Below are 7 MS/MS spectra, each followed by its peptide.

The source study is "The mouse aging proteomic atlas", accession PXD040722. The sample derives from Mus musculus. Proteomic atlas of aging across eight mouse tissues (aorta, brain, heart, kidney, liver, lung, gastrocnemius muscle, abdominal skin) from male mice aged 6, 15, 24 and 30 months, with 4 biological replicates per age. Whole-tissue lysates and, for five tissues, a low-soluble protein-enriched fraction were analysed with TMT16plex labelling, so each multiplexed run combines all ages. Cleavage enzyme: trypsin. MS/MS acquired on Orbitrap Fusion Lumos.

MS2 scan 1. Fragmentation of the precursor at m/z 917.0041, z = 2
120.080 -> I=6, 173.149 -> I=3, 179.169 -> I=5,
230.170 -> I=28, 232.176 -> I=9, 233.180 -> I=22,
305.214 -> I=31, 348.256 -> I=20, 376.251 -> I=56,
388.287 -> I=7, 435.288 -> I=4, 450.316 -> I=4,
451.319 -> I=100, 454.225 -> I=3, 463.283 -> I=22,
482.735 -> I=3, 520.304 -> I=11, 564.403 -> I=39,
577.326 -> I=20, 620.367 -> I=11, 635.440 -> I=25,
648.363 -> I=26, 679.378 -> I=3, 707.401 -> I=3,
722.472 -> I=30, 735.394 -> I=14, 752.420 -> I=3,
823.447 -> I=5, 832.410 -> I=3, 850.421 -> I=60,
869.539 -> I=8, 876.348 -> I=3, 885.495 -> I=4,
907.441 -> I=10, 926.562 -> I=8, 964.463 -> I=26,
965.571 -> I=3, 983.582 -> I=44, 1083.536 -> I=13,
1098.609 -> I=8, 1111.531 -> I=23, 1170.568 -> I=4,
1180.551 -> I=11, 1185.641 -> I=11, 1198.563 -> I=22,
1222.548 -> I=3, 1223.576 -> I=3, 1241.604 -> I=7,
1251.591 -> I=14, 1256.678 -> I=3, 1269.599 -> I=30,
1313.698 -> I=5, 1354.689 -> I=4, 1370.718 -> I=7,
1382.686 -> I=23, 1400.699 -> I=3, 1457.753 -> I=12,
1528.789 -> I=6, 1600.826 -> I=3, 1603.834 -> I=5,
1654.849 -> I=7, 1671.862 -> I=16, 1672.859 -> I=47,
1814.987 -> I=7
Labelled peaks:
ion	m/z
y1 +K(tmtpro)	451.319
y2 +I	564.403
y3 +A	635.440
y4 +S	722.472
y5 +F	869.539
y6 +G	926.562
y7 +G	983.582
y8 +D	1098.609
y9 +S	1185.641
y10 +A	1256.678
y11 +G	1313.698
y12 +G	1370.718
y13 +S	1457.753
b1 +(tmtpro)-A	376.251
b2 +S	463.283
b3 +G	520.304
b4 +G	577.326
b5 +A	648.363
b6 +S	735.394
b7 +D	850.421
b8 +G	907.441
b9 +G	964.463
b10 +F	1111.531
b11 +S	1198.563
b12 +A	1269.599
b13 +I	1382.686
y7-H2O	965.571
b7-H2O	832.410
b11-H2O	1180.551
b12-H2O	1251.591
a1	348.256
a2	435.288
a5	620.367
a6	707.401
a10	1083.536
a11	1170.568
a12	1241.604
a13	1354.689
imm F	120.080
tag ion	305.214
Possible identities:
1) (tmtpro)-ASGGASDGGFSAIK(tmtpro) (confidence 0.99)

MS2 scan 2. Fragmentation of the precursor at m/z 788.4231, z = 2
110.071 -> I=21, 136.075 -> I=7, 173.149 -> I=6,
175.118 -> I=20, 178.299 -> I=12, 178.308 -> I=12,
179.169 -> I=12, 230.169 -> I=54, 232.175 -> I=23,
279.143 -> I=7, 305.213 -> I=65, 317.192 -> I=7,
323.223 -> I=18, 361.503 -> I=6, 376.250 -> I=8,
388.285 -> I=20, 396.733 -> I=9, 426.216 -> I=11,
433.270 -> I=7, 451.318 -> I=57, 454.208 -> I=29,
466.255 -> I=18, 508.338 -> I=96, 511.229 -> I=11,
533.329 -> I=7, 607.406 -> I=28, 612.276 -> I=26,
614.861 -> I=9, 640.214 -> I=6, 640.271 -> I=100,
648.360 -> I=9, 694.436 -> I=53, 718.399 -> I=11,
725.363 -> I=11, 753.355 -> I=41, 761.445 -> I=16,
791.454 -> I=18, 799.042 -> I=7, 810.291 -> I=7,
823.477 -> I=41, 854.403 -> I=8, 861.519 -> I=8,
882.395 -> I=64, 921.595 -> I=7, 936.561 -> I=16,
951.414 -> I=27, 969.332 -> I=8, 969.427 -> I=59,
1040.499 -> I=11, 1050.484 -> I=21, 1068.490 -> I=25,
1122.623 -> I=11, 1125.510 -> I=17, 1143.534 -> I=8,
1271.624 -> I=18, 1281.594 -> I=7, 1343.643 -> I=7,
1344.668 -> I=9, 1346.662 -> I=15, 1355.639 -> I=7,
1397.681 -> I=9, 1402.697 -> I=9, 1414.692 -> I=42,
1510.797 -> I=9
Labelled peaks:
ion	m/z
y1 +K[+304.2071]	451.318
y2 +G	508.338
y3 +V	607.406
y4 +S	694.436
y5 +E	823.477
y6 +I	936.561
y8 +GE	1122.623
b1 +[+304.2071]-C[+45.9877]	454.208
b2 +G	511.229
b3 +E	640.271
b4 +I	753.355
b5 +E	882.395
b6 +S	969.427
b7 +V	1068.490
b8 +G	1125.510
b6-H2O	951.414
b7-H2O	1050.484
a1	426.216
a3	612.276
a4	725.363
a5	854.403
a7	1040.499
tag ion	305.213
Possible identities:
1) [+304.2071]-C[+45.9877]GEIESVGK[+304.2071] (confidence 0.90)

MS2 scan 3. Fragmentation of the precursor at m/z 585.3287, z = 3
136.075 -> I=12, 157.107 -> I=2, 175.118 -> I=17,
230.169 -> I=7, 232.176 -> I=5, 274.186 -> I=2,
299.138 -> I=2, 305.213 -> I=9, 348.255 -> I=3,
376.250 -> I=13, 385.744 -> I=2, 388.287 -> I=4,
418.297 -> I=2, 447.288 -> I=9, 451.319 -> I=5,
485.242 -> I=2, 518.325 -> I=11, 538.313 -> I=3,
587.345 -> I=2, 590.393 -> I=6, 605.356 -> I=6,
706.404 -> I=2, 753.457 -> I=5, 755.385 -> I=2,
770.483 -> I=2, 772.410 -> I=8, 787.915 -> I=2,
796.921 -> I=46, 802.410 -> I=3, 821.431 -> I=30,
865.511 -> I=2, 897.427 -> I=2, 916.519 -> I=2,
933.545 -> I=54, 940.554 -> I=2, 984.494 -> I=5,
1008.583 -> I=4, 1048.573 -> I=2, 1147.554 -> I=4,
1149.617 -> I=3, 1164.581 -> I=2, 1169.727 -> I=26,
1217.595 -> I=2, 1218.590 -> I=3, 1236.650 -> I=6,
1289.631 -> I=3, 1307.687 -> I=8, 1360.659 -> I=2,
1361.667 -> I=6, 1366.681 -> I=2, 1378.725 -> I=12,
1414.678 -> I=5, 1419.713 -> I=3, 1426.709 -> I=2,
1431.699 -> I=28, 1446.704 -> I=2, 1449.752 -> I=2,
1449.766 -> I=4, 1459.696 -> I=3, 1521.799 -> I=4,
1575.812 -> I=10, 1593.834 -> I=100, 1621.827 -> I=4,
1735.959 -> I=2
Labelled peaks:
ion	m/z
y1 +R	175.118
y3 +YK(tmtpro)	770.483
y3²⁺	385.744
y4 +Y	933.545
y5 +D	1048.573
y6 +T	1149.617
y7 +S	1236.650
y8 +A	1307.687
y9 +A	1378.725
b1 +(tmtpro)-A	376.250
b2 +A	447.288
b3 +A	518.325
b4 +S	605.356
b5 +T	706.404
b6 +D	821.431
b7 +Y	984.494
b8 +Y	1147.554
y1-H2O	157.107
y2-NH3	590.393
y3-NH3	753.457
y4-NH3	916.519
b4-H2O	587.345
a1	348.255
imm Y	136.075
tag ion	305.213
Possible identities:
1) (tmtpro)-AAASTDYYK(tmtpro)R (confidence 0.99)

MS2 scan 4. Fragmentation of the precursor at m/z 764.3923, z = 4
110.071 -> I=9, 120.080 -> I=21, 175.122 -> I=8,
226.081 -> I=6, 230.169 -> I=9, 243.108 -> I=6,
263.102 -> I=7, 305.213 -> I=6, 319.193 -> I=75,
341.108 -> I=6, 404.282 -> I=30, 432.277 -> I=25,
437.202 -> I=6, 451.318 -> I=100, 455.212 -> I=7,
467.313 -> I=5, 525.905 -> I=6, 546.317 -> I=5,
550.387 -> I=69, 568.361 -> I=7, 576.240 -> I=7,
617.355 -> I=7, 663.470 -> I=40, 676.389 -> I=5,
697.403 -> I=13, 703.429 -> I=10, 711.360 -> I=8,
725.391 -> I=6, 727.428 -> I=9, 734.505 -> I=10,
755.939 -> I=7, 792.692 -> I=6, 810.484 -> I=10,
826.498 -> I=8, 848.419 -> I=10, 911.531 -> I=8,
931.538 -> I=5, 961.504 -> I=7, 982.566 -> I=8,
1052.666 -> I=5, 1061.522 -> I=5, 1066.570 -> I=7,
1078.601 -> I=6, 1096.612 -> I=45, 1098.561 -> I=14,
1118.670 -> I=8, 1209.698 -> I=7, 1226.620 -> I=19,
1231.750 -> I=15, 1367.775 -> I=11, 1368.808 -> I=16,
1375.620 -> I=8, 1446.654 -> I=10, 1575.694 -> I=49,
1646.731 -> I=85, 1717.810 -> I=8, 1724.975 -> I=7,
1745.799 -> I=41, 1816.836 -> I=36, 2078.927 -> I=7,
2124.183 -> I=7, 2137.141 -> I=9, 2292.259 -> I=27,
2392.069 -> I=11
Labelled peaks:
ion	m/z
y1 +K[+304.2071]	451.318
y2 +V	550.387
y3 +L	663.470
y4 +A	734.505
y7²⁺ +DQN	546.317
b3 +[+304.2071]-YQD	711.360
b4 +H	848.419
b5 +L	961.504
b6 +H	1098.561
b7 +Q	1226.620
b8 +C[+45.9877]	1375.620
b9 +A	1446.654
b10 +E	1575.694
b10³⁺	525.905
b11 +A	1646.731
b12 +V	1745.799
b13 +A	1816.836
b15 +FD	2078.927
b18 +QNA	2392.069
a12	1717.810
internal-QN	243.108
internal-FD	263.102
imm H	110.071
imm F	120.080
tag ion	305.213
Possible identities:
1) [+304.2071]-YQDHLHQC[+45.9877]AEAVAFDQNALVK[+304.2071] (confidence 0.90)

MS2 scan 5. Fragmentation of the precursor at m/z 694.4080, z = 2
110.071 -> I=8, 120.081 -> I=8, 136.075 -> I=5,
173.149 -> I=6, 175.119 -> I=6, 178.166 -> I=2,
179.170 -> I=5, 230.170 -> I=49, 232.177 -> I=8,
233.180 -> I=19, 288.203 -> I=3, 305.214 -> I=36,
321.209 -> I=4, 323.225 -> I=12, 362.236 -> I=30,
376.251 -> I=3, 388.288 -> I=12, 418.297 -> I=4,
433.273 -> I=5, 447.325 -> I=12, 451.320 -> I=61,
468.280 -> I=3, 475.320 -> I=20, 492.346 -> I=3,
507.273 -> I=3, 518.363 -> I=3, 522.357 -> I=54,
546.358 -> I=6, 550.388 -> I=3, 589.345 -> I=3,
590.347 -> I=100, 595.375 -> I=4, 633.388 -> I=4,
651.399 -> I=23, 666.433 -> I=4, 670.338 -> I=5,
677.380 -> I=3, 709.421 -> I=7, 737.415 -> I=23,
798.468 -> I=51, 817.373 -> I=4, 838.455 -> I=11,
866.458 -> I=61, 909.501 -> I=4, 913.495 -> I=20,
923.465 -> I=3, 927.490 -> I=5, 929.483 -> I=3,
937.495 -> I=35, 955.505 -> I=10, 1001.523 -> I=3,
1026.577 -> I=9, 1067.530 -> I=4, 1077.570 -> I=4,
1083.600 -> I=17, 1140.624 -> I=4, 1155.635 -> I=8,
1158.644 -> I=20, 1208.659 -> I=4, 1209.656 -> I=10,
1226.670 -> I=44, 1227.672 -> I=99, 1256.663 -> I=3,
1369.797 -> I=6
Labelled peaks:
ion	m/z
y1 +K(tmtpro)	451.320
y2 +A	522.357
y3 +E	651.399
y4 +F	798.468
y5 +D	913.495
y6 +L	1026.577
b1 +(tmtpro)-G	362.236
b2 +L	475.320
b3 +D	590.347
b4 +F	737.415
b5 +E	866.458
b6 +A	937.495
y3-H2O	633.388
a2	447.325
a4	709.421
a6	909.501
imm F	120.081
tag ion	305.214
Possible identities:
1) (tmtpro)-GLDFEAK(tmtpro) (confidence 0.99)

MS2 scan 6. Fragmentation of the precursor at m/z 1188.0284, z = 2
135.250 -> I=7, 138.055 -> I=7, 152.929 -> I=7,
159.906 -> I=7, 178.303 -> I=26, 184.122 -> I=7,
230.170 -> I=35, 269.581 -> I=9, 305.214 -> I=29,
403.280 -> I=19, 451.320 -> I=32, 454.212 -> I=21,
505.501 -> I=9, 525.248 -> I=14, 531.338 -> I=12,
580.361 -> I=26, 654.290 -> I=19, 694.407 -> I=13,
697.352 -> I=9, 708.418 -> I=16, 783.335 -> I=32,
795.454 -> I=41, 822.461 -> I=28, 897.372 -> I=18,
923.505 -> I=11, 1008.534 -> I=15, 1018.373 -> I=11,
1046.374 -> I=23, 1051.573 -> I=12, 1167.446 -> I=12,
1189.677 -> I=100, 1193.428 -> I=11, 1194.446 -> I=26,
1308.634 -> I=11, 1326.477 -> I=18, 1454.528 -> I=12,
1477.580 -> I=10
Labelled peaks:
ion	m/z
y1 +K[+304.2071]	451.320
y2 +E	580.361
y3 +Q	708.418
y4 +S	795.454
y5 +Q	923.505
y6 +Q	1051.573
b1 +[+304.2071]-C[+45.9877]	454.212
b2 +A	525.248
b3 +E	654.290
b4 +E	783.335
b5 +N	897.372
b6 +C[+45.9877]	1046.374
b7 +F	1193.428
a6	1018.373
tag ion	305.214
Possible identities:
1) [+304.2071]-C[+45.9877]AEENC[+45.9877]FMQQSQEK[+304.2071] (confidence 0.90)

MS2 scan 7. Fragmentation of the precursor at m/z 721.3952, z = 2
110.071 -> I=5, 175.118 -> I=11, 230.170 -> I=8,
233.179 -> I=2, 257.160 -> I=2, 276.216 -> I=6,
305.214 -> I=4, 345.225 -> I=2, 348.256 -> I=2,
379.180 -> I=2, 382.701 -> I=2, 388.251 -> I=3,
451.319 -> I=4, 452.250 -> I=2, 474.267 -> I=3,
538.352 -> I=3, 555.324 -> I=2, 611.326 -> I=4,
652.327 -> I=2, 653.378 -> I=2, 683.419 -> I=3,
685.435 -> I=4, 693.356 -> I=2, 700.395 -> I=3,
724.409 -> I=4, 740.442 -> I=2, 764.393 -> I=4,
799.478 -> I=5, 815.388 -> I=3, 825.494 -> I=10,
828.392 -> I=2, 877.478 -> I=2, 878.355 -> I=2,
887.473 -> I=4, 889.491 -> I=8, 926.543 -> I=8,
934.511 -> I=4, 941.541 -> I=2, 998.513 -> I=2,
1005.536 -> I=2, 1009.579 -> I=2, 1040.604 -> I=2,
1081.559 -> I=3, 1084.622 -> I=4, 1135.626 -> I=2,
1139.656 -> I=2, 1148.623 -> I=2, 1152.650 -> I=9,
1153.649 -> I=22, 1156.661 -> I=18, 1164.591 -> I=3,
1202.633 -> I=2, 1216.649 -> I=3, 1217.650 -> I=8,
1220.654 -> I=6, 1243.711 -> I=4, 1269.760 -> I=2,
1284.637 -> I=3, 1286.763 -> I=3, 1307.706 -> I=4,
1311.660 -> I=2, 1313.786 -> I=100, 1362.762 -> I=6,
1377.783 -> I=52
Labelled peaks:
ion	m/z
y1 +R	175.118
y6	685.435
y8 +GM(ox)	889.491
b1 +(tmtpro)-M(ox)	452.250
b5	828.392
y2-NH3	257.160
y8-CH4SO	825.494
y9-CH4SO	926.543
b4-CH4SO	693.356
b5-CH4SO	764.393
b6-CH4SO	877.478
b7-CH4SO	1005.536
tag ion	305.214
Possible identities:
1) (tmtpro)-M(ox)TGM(ox)ALQVVR (confidence 0.90)